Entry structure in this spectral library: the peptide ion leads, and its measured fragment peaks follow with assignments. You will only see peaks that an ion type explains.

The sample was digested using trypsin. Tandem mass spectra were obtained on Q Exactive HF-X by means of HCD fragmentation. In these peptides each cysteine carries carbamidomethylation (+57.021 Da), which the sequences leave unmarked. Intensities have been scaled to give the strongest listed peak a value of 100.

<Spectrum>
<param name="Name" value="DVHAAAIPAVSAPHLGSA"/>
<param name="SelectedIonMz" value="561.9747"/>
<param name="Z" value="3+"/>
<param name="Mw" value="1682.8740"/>
<peakList>
<Peak MZ="110.073" intensity="28" ann="immonium H"/>
<Peak MZ="268.169" intensity="14" ann="int PAV"/>
<Peak MZ="352.167" intensity="18" ann="b3"/>
<Peak MZ="388.214" intensity="18" ann="b8++"/>
<Peak MZ="393.192" intensity="11" ann="int SAPH"/>
<Peak MZ="423.203" intensity="18" ann="b4"/>
<Peak MZ="484.261" intensity="11" ann="y5"/>
<Peak MZ="494.243" intensity="34" ann="b5"/>
<Peak MZ="503.776" intensity="18" ann="y11++"/>
<Peak MZ="565.280" intensity="100" ann="b6"/>
<Peak MZ="581.312" intensity="60" ann="y6"/>
<Peak MZ="650.370" intensity="12" ann="a7"/>
<Peak MZ="652.348" intensity="15" ann="y7"/>
<Peak MZ="678.367" intensity="89" ann="b7"/>
<Peak MZ="739.384" intensity="53" ann="y8"/>
<Peak MZ="838.456" intensity="23" ann="y9"/>
<Peak MZ="846.455" intensity="23" ann="b9"/>
<Peak MZ="909.489" intensity="15" ann="y10"/>
</peakList>
</Spectrum>
ID confidence: near certain, 99%

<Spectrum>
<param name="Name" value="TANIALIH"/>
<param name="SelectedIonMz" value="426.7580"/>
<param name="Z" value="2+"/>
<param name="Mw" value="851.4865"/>
<peakList>
<Peak MZ="110.073" intensity="49" ann="immonium H"/>
<Peak MZ="145.099" intensity="100" ann="a2"/>
<Peak MZ="155.084" intensity="6" ann="b2-H2O"/>
<Peak MZ="156.079" intensity="74" ann="y1"/>
<Peak MZ="173.095" intensity="43" ann="b2"/>
<Peak MZ="269.165" intensity="30" ann="y2"/>
<Peak MZ="287.139" intensity="17" ann="b3"/>
<Peak MZ="298.216" intensity="7" ann="int IAL"/>
<Peak MZ="299.175" intensity="24" ann="int ANI"/>
<Peak MZ="382.254" intensity="13" ann="y3"/>
<Peak MZ="412.261" intensity="24" ann="int NIAL"/>
<Peak MZ="453.289" intensity="33" ann="y4"/>
<Peak MZ="566.376" intensity="10" ann="y5"/>
<Peak MZ="680.420" intensity="15" ann="y6"/>
</peakList>
</Spectrum>
ID confidence: near certain, 99%

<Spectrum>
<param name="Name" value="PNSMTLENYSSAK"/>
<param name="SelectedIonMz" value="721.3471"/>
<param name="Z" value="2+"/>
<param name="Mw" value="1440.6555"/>
<peakList>
<Peak MZ="104.055" intensity="5" ann="immonium M"/>
<Peak MZ="129.104" intensity="22" ann="y1-H2O"/>
<Peak MZ="130.088" intensity="6" ann="y1-NH3"/>
<Peak MZ="136.078" intensity="10" ann="immonium Y"/>
<Peak MZ="147.115" intensity="24" ann="y1"/>
<Peak MZ="184.111" intensity="23" ann="a2"/>
<Peak MZ="195.079" intensity="6" ann="b2-NH3"/>
<Peak MZ="202.085" intensity="8" ann="int NS"/>
<Peak MZ="212.106" intensity="100" ann="b2"/>
<Peak MZ="218.154" intensity="11" ann="y2"/>
<Peak MZ="281.129" intensity="19" ann="b3-H2O"/>
<Peak MZ="299.139" intensity="66" ann="b3"/>
<Peak MZ="305.186" intensity="17" ann="y3"/>
<Peak MZ="392.219" intensity="21" ann="y4"/>
<Peak MZ="402.188" intensity="10" ann="a4"/>
<Peak MZ="412.172" intensity="11" ann="b4-H2O"/>
<Peak MZ="430.183" intensity="10" ann="b4"/>
<Peak MZ="513.218" intensity="11" ann="b5-H2O"/>
<Peak MZ="531.233" intensity="8" ann="b5"/>
<Peak MZ="555.284" intensity="18" ann="y5"/>
<Peak MZ="606.790" intensity="6" ann="y11-H2O++"/>
<Peak MZ="626.306" intensity="5" ann="b6-H2O"/>
<Peak MZ="669.331" intensity="30" ann="y6"/>
<Peak MZ="712.337" intensity="15" ann="prec-H2O++"/>
<Peak MZ="712.834" intensity="19" ann="prec-NH3++"/>
<Peak MZ="780.366" intensity="6" ann="y7-H2O"/>
<Peak MZ="798.375" intensity="49" ann="y7"/>
<Peak MZ="911.461" intensity="42" ann="y8"/>
<Peak MZ="994.494" intensity="6" ann="y9-H2O"/>
<Peak MZ="1012.510" intensity="80" ann="y9"/>
<Peak MZ="1143.554" intensity="28" ann="y10"/>
<Peak MZ="1230.584" intensity="60" ann="y11"/>
<Peak MZ="1344.632" intensity="31" ann="y12"/>
</peakList>
</Spectrum>
ID confidence: near certain, 99%

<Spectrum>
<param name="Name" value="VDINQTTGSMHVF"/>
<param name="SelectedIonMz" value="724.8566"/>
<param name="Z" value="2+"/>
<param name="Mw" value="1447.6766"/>
<peakList>
<Peak MZ="101.073" intensity="13" ann="immonium Q"/>
<Peak MZ="110.073" intensity="48" ann="immonium H"/>
<Peak MZ="120.083" intensity="61" ann="immonium F"/>
<Peak MZ="187.110" intensity="34" ann="a2"/>
<Peak MZ="200.142" intensity="12" ann="int IN-CO"/>
<Peak MZ="201.126" intensity="52" ann="int DI-CO"/>
<Peak MZ="215.106" intensity="100" ann="b2"/>
<Peak MZ="228.138" intensity="50" ann="int IN"/>
<Peak MZ="229.121" intensity="35" ann="int DI"/>
<Peak MZ="237.139" intensity="27" ann="int HV"/>
<Peak MZ="243.113" intensity="52" ann="int NQ"/>
<Peak MZ="265.158" intensity="19" ann="y2"/>
<Peak MZ="310.180" intensity="26" ann="b3-H2O"/>
<Peak MZ="328.191" intensity="38" ann="b3"/>
<Peak MZ="343.166" intensity="21" ann="int DIN"/>
<Peak MZ="344.161" intensity="13" ann="int NQT"/>
<Peak MZ="356.198" intensity="15" ann="int INQ"/>
<Peak MZ="402.219" intensity="63" ann="y3"/>
<Peak MZ="413.165" intensity="19" ann="int GSMH"/>
<Peak MZ="442.236" intensity="32" ann="b4"/>
<Peak MZ="533.260" intensity="18" ann="y4"/>
<Peak MZ="553.268" intensity="13" ann="b5-NH3"/>
<Peak MZ="570.298" intensity="20" ann="b5"/>
<Peak MZ="620.295" intensity="19" ann="y5"/>
<Peak MZ="677.317" intensity="54" ann="y6"/>
<Peak MZ="778.367" intensity="70" ann="y7"/>
<Peak MZ="879.416" intensity="92" ann="y8"/>
<Peak MZ="1007.476" intensity="22" ann="y9"/>
<Peak MZ="1104.491" intensity="17" ann="y10-NH3"/>
<Peak MZ="1121.520" intensity="59" ann="y10"/>
<Peak MZ="1184.545" intensity="12" ann="b11"/>
</peakList>
</Spectrum>
ID confidence: near certain, 99%